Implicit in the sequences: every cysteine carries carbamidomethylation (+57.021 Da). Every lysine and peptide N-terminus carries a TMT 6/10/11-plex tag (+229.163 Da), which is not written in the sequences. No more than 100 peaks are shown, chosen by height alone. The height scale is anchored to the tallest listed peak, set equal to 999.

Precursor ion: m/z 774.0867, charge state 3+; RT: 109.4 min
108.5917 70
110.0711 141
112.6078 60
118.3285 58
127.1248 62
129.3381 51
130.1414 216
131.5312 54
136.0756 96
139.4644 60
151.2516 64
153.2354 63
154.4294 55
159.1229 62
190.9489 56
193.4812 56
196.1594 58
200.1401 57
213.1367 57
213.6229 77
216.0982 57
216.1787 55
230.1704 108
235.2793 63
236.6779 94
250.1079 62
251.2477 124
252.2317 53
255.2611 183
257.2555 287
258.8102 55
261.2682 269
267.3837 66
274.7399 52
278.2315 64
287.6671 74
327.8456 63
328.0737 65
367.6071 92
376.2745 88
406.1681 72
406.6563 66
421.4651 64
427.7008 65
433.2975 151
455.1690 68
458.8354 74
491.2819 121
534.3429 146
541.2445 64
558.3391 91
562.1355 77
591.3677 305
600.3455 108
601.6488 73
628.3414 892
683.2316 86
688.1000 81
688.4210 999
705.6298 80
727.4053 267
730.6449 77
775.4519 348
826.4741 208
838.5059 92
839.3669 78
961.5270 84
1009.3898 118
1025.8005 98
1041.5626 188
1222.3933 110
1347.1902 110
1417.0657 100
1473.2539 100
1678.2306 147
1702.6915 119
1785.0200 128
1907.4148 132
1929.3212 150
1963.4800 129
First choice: FNHVVTNIGNGYSPGTGK
P(correct): 0.99
Modifications: only the fixed ones | Theoretical neutral mass: 2319.2377 Da | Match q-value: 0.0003 | Neutral mass: 2319.238 Da
Fragment matches: 110.0711 imm. H | 127.1248 reporter | 130.1414 reporter | 136.0756 imm. Y | 216.0982 TN internal | 230.1704 tag ion | 376.2745 y1 | 433.2975 y2 | 491.2819 b2 | 534.3429 y3 | 591.3677 y4 | 600.3455 a3 | 628.3414 b3 | 688.4210 y5 | 727.4053 b4 | 826.4741 b5 | 1041.5626 b7

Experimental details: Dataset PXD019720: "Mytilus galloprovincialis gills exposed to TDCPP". Sample: Mytilus galloprovincialis. The sample: run type: fraction series; material: gills; mixed conditions: control, solvent control (acetone) and TDCPP 10 µg/L at 7 and 28 days; extract: high pH reversed-phase peptide fraction; fraction: fraction 8. The protein sample was treated with trypsin for digestion. Acquired on LTQ Orbitrap Elite.